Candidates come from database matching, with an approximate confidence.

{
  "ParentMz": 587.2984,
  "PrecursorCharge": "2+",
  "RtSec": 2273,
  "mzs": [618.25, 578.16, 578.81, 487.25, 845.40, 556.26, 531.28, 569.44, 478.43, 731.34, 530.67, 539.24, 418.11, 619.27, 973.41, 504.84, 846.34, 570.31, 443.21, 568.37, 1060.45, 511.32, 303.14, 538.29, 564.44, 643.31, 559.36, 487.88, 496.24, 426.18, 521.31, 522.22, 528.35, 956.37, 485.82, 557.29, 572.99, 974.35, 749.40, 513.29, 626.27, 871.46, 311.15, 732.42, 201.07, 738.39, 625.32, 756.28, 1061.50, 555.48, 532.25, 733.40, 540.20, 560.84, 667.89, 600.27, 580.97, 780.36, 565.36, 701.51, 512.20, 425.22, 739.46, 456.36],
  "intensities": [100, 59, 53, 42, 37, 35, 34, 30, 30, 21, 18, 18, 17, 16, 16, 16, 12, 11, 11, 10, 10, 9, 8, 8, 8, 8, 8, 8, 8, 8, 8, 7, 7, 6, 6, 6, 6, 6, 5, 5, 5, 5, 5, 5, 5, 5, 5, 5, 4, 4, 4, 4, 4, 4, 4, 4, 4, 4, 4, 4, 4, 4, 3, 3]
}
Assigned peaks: 303.14 -> y2, 418.11 -> y3, 531.28 -> y4, 618.25 -> y5, 731.34 -> y6, 845.40 -> y7, 973.41 -> y8, 487.25 -> y8^2, 1060.45 -> y9, 530.67 -> y9^2, 201.07 -> b2, 443.21 -> b4, 556.26 -> b5, 643.31 -> b6, 756.28 -> b7, 871.46 -> b8, 504.84 -> b9^2, 513.29 -> y4-18, 600.27 -> y5-18, 956.37 -> y8-17, 478.43 -> y8-18^2, 311.15 -> b3-18, 425.22 -> b4-18, 426.18 -> b4-17, 538.29 -> b5-18, 539.24 -> b5-17, 625.32 -> b6-18, 626.27 -> b6-17, 738.39 -> b7-18, 578.16 -> precursor-18^2, 532.25 -> y4 13C, 540.20 -> b5-17 13C, 557.29 -> b5 13C, 619.27 -> y5 13C, 732.42 -> y6 13C, 846.34 -> y7 13C, 974.35 -> y8 13C, 1061.50 -> y9 13C
Peptide call: LSQNLSLDHF
Match probability: 99%
Share of listed intensity explained: 73%
Backbone bonds with an ion: 9 of 9
Cleavage: one end was not made by the enzyme
Order taken from the database: none

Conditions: Conditions of this sample: run type: standard; material: synthetic tryptic peptide pool. The mass spectrometer used was Orbitrap Fusion ETD, with CID as the fragmentation method. Fragment tolerance: 0.5 m/z. Source: synthetic peptides.